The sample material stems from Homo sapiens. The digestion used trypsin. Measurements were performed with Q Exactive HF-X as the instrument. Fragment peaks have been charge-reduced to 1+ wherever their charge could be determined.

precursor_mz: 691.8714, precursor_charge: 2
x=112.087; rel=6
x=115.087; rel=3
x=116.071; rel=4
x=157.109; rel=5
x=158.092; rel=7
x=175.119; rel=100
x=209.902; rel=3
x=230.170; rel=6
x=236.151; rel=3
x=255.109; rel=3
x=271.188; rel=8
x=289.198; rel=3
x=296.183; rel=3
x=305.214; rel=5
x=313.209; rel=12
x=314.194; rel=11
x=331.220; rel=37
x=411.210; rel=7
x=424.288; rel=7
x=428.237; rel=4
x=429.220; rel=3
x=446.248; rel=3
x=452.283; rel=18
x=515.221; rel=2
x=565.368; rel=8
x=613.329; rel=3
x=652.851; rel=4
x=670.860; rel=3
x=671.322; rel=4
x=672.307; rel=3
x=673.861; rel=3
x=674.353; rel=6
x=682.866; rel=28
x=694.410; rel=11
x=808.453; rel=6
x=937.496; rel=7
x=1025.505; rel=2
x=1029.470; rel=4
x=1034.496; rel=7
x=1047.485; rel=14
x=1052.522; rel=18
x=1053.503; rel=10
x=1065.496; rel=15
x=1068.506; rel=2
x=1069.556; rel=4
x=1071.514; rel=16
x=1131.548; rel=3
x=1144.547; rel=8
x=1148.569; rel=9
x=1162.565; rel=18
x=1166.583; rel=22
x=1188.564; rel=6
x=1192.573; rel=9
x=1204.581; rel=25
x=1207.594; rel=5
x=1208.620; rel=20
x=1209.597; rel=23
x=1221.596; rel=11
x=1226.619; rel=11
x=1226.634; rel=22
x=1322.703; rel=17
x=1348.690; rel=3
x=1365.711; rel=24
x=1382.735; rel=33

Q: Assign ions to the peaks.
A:
mz,ion
175.12,y1 +R
331.22,y2 +R
446.25,y3 +D
452.28,b1 +[+304.2071]-F
565.37,b2 +L
694.41,b3 +E
808.45,b4 +N
937.50,b5 +E
1052.52,b6 +D
1208.62,b7 +R
157.11,y1-H2O
158.09,y1-NH3
313.21,y2-H2O
314.19,y2-NH3
428.24,y3-H2O
429.22,y3-NH3
671.32,y5-H2O
672.31,y5-NH3
424.29,a1
682.87,prec-H2O 2+
1382.74,prec
515.22,int(NEDR)
112.09,Imm-R-NH3
305.21,tag ion

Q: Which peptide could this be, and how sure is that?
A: [+304.2071]-FLENEDRR
Confidence: high, 99%

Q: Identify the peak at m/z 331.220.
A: Peak m/z 331.220 -> y2: the last 2 residues (RR), charge 1+.

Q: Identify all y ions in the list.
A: y1, y2 and y3.

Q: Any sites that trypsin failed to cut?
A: 1 left uncut: after R7.